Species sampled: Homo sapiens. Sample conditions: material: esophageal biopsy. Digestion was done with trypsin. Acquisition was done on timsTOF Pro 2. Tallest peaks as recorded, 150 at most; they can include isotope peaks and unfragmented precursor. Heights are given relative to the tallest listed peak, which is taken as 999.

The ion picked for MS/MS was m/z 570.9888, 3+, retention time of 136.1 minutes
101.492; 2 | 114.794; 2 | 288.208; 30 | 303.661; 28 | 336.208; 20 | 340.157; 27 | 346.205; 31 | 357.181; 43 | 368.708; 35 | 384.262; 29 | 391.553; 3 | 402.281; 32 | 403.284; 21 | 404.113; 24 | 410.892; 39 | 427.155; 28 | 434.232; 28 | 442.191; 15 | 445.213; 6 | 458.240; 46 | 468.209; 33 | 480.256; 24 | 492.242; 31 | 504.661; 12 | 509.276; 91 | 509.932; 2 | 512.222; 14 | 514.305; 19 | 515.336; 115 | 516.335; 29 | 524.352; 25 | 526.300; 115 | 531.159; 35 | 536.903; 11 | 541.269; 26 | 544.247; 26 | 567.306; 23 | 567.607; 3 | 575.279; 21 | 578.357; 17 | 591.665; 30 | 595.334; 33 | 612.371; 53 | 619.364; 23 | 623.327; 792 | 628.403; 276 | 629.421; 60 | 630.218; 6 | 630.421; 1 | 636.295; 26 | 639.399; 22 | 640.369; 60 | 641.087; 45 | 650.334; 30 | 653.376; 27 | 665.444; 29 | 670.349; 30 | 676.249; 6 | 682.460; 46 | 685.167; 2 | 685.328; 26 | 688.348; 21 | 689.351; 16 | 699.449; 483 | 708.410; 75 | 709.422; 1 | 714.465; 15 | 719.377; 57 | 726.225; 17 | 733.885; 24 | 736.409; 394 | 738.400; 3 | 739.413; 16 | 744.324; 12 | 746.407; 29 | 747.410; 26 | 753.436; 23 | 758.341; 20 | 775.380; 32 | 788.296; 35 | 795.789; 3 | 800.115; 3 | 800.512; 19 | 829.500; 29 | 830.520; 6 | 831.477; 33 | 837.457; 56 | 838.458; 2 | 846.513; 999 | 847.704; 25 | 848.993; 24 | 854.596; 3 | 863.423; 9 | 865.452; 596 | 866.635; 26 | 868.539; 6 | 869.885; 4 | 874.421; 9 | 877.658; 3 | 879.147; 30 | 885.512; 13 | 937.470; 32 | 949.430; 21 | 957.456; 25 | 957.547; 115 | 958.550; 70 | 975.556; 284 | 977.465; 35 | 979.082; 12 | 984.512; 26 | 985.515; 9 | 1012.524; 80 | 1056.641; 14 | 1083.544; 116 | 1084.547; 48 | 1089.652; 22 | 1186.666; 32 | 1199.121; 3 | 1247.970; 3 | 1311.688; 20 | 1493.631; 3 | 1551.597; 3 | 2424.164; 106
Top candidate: (pyro)-QRLQNLEFALNLLR
Confidence: 0.99
Other candidates: none found
Formula: C77H127N23O21
Calculated mass: 1709.9577 Da
Cleavages seen: 8 of 13
Protein: Periplakin (PPL, O60437)
Position in protein: 855-868
Precursor neutral mass: 1709.945 Da
Peak assignments:
- y2, 288.21
- b6^2, 368.71
- y3-NH3, 384.26
- b4, 509.28
- y4, 515.34
- y4 isotope, 516.34
- a5, 595.33
- b5, 623.33
- y5, 628.40
- y6, 699.45
- a6, 708.41
- b6-NH3, 719.38
- b6, 736.41
- y7-NH3, 829.50
- a7, 837.46
- a7 isotope, 838.46
- y7, 846.51
- b7, 865.45
- y8-H2O, 957.55
- y8-H2O isotope, 958.55
- y8, 975.56
- b8, 1012.52
- b9, 1083.54
- b9 isotope, 1084.55